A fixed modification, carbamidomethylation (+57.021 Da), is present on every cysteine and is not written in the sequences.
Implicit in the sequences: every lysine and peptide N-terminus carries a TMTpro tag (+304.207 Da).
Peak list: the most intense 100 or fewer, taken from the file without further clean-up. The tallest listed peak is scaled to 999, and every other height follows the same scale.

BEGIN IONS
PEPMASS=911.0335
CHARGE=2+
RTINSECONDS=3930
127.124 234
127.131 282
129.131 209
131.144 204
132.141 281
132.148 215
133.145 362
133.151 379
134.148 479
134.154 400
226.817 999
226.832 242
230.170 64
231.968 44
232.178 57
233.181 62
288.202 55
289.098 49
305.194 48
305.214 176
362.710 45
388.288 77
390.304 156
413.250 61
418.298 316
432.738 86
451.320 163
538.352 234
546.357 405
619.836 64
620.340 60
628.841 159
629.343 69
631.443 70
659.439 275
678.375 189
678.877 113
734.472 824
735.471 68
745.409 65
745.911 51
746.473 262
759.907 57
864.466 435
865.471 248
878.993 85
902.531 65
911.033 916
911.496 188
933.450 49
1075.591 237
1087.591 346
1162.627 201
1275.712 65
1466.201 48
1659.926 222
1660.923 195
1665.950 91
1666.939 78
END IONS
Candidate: IQISPEDPVSK
Match confidence: very high, 99%
Runners-up: nothing close
Modifications: only the fixed ones; Molecular formula: C69[13C]14H139N15[15N]4O25; Monoisotopic mass: 1820.0541 Da; Matched intensity: 64%; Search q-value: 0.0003; Measured neutral mass: 1820.052 Da
Peak assignments: 451.320 y1 | 538.352 y2 | 734.472 y4 | 1075.591 y7 | 1162.627 y8 | 1275.712 y9 | 418.298 b1 | 546.357 b2 | 659.439 b3 | 746.473 b4 | 1087.591 b7 | 390.304 a1 | 631.443 a3 | 911.033 precursor 2+ | 305.214 whole tag | 127.124 reporter ion | 127.131 reporter ion | 129.131 reporter ion | 131.144 reporter ion | 132.141 reporter ion | 132.148 reporter ion | 133.145 reporter ion | 133.151 reporter ion | 134.148 reporter ion | 134.154 reporter ion | 735.471 y4 13C

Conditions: The biological material was derived from Bdellovibrio bacteriovorus HD100. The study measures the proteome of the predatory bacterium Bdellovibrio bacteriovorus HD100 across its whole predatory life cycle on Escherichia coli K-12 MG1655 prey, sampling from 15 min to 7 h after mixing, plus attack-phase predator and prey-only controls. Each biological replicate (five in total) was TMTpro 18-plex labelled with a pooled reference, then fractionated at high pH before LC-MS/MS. Recorded for this sample: strain: HD100 and K-12 MG1655; material: cell pellet; genotype: wild type; medium: Ca/HEPES buffer. Cleavage enzyme: trypsin. The instrument was Orbitrap Fusion Lumos.